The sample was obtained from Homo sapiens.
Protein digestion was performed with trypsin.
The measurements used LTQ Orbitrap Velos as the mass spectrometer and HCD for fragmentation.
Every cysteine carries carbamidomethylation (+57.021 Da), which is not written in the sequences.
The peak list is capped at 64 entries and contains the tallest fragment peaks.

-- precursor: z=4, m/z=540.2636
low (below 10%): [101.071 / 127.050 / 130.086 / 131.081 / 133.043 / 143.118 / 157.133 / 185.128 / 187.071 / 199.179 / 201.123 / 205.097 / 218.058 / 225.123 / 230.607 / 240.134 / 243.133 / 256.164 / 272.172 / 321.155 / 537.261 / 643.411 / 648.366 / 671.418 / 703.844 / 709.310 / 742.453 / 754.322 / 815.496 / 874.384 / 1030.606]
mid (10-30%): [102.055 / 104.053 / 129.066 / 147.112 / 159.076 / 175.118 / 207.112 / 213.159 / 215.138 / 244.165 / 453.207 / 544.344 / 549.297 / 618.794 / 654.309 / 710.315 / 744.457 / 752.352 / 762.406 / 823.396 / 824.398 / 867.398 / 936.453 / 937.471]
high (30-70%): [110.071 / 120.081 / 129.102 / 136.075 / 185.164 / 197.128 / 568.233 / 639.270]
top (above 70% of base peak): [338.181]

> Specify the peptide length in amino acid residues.
The peptide has 19 residues.

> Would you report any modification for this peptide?
No reportable modification.

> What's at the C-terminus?
Arginine (R)

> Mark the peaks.
338.181 y2, 120.081 imm(F), 639.270 y5, 568.233 y4, 110.071 imm(H), 185.164 int(VL-CO), 136.075 imm(Y), 175.118 y1, 453.207 y3, 213.159 int(VL), 159.076 b2, 936.453 b9, 654.309 b12++, 618.794 b11++, 157.133 int(AL-CO), 131.081 a2, 187.071 int(AD), 537.261 b10++, 185.128 int(AL), 218.058 int(GC), 703.844 b13++, 321.155 y2-NH3, 133.043 imm(C(cam))

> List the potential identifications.
- ASFKGCTALHYAVLADDYR 99%

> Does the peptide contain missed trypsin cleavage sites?
The count is 1, after K4.